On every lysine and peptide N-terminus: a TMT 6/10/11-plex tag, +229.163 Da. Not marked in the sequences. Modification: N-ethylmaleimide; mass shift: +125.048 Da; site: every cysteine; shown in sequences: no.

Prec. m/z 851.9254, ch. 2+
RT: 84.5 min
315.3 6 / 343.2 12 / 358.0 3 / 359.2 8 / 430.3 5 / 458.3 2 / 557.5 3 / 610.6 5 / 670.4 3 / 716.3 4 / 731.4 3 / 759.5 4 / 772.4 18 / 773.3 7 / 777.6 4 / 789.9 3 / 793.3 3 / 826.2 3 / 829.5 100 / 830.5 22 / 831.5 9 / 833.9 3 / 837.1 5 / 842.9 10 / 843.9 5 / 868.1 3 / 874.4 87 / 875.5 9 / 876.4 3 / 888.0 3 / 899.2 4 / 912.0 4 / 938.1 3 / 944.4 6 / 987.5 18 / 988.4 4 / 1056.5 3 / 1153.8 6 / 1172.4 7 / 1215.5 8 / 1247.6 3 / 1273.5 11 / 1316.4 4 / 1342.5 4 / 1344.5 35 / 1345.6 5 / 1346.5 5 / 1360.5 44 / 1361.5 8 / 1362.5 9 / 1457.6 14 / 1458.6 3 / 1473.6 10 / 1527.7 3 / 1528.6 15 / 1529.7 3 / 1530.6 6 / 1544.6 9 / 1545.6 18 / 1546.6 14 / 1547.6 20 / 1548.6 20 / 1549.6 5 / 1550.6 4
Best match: LSTCDLCEIAR, 99%
Mods: only the fixed ones | Elemental formula: C69[13C]4H120N17[15N]O24S2 | Error: +5.5 ppm | Cleavages seen: 10 of 10 | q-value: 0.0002 | Source protein: AMP deaminase 3 (Ampd3, O08739) | Position in protein: 687-697 | Observed mass: 1701.836 Da | Order not fixed by the main ion series: none
Matched peaks:
829.5  y6
874.4  b5
1360.5  y10
1344.5  b8
830.5  y6 isotope
987.5  b6
1528.6  b10
1457.6  b9
343.2  b1
1273.5  y9
842.9  precursor-H2O(2+)
875.5  b5 isotope
359.2  y3
1361.5  y10 isotope
1215.5  b7
1172.4  y8
315.3  a1
944.4  y7
430.3  b2
1345.6  b8 isotope
716.3  y5
988.4  b6 isotope
1342.5  y10-H2O
1529.7  b10 isotope
1458.6  b9 isotope
731.4  a4

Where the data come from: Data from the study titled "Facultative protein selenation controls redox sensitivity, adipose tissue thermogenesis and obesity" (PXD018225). Source species: Mus musculus. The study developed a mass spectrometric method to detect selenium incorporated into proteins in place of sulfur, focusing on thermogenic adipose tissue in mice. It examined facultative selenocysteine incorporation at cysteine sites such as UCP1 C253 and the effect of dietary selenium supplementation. Peptides were generated by digestion with trypsin. How were the spectra acquired? On LTQ Orbitrap Velos, using CID. Fragment m/z values are accurate only to about 0.5.